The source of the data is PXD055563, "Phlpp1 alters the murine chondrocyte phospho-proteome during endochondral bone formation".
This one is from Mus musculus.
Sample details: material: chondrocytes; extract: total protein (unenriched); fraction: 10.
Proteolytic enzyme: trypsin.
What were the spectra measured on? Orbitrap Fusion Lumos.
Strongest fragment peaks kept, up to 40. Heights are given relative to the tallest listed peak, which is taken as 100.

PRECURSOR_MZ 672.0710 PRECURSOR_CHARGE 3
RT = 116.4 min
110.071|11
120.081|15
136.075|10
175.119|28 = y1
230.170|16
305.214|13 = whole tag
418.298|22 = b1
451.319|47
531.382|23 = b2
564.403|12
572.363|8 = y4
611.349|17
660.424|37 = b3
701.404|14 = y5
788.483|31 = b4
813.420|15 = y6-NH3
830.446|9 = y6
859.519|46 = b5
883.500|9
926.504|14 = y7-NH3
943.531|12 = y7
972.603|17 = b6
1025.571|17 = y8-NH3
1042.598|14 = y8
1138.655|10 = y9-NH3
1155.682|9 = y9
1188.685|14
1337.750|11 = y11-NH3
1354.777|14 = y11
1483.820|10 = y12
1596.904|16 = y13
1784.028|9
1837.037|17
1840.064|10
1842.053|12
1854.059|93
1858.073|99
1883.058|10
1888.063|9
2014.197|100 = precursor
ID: [+304.2071]-LLEQALVIEEQLRR
Certainty: near certain, 99%
Modified residues: a TMTpro tag on the N-terminus
Theoretical neutral mass: 2013.1907 Da
Precursor error: +0.2 ppm
Measured neutral mass: 2013.191 Da